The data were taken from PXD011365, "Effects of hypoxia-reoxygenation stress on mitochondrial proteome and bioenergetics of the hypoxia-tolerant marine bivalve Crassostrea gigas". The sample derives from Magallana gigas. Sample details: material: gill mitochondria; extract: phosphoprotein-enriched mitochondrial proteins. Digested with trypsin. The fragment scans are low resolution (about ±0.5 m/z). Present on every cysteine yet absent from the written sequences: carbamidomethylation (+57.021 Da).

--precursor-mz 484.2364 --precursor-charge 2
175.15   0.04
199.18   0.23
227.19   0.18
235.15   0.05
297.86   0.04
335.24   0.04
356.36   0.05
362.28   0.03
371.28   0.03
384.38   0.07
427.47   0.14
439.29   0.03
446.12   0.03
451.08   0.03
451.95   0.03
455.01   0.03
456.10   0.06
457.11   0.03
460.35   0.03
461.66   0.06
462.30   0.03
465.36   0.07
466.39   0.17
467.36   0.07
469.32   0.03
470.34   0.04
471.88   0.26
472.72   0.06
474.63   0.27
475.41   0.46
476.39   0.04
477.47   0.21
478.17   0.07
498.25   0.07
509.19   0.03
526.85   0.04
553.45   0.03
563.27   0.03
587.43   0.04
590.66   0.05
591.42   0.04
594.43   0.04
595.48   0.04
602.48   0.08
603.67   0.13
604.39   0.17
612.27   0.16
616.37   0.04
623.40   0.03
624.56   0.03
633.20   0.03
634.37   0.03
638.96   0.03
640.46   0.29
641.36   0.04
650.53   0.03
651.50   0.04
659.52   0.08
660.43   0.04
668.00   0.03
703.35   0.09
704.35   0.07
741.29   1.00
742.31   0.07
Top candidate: LIENYCR - almost certain
Chemical formula: C41H66N12O13S
Matched intensity: 40%
Cleavages seen: 5 of 6
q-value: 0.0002
Residues whose order the peaks leave open: none
Labelled peaks:
y1	175.15
a2	199.18
b2	227.19
y2	335.24
b3	356.36
b4	470.34
p-18^2	475.41
y3	498.25
y4	612.27
b5-17	616.37
b5	633.20
y5	741.29
y5+i	742.31